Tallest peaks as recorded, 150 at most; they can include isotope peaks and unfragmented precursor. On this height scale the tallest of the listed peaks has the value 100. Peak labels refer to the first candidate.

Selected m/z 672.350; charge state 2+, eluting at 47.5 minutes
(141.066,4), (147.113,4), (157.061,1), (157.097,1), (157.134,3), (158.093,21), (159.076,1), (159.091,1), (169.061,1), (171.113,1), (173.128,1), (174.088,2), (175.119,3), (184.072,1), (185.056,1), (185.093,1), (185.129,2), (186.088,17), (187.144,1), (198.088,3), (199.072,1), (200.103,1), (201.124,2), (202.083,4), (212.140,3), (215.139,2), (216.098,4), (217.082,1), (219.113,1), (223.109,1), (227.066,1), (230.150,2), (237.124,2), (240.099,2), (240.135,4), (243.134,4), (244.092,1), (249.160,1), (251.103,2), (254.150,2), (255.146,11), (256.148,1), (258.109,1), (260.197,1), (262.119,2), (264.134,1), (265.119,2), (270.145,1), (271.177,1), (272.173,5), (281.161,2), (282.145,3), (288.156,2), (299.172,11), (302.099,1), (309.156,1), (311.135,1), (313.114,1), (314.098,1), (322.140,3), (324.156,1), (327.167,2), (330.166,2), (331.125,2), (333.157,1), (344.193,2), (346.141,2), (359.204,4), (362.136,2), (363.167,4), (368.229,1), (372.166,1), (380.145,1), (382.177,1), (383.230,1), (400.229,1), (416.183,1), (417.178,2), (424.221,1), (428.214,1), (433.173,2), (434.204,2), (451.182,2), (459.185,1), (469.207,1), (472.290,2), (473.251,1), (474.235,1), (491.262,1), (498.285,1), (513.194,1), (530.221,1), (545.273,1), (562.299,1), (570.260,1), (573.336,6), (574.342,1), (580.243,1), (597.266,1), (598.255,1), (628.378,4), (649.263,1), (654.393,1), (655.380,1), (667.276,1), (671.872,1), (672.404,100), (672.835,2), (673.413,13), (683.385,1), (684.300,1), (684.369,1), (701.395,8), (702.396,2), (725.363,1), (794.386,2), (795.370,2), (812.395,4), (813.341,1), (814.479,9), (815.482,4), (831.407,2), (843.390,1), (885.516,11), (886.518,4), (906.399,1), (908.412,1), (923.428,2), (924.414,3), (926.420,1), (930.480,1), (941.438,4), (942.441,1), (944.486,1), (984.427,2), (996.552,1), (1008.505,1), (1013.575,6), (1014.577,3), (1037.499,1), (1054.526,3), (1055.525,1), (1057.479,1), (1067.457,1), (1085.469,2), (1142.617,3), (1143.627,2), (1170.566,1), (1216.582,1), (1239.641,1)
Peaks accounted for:
175.119: y1 +R
272.173: y2 +P
359.204: y3 +S
472.290: y4 +L
573.336: y5 +T
701.395: y6 +Q
814.479: y7 +L
885.516: y8 +A
1013.575: y9 +Q
1142.617: y10 +E
202.083: b2 +NS
331.125: b3 +E
459.185: b4 +Q
530.221: b5 +A
158.093: y1-NH3
255.146: y2-NH3
683.385: y6-H2O
684.369: y6-NH3
996.552: y9-NH3
498.285: y9-H2O++
184.072: b2-H2O
185.056: b2-NH3
313.114: b3-H2O
314.098: b3-NH3
513.194: b5-NH3
1054.526: b10-H2O
174.088: a2
256.148: y2-NH3 M+1
574.342: y5 M+1
702.396: y6 M+1
815.482: y7 M+1
886.518: y8 M+1
1014.577: y9 M+1
1055.525: b10-H2O M+1
1143.627: y10 M+1
Peptide: NSEQALQTLSPR
Confidence in the match: almost certain, 99%
Elemental formula: C55H94N18O21
Calculated monoisotopic mass: 1342.6841 Da
Explained intensity: 29%
Cleavages seen: 10 of 11
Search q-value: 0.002
Protein match: Mitochondrial antiviral-signaling protein (MAVS, Q7Z434)
Protein positions: 156-167
Taxon: Homo sapiens
Specificity: one end was not made by the enzyme
Order not fixed by the main ion series: N1-S2

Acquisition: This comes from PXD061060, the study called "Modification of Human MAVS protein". The sample derives from Homo sapiens. For digestion, trypsin was used. Run on Orbitrap Exploris 480, fragmented with HCD.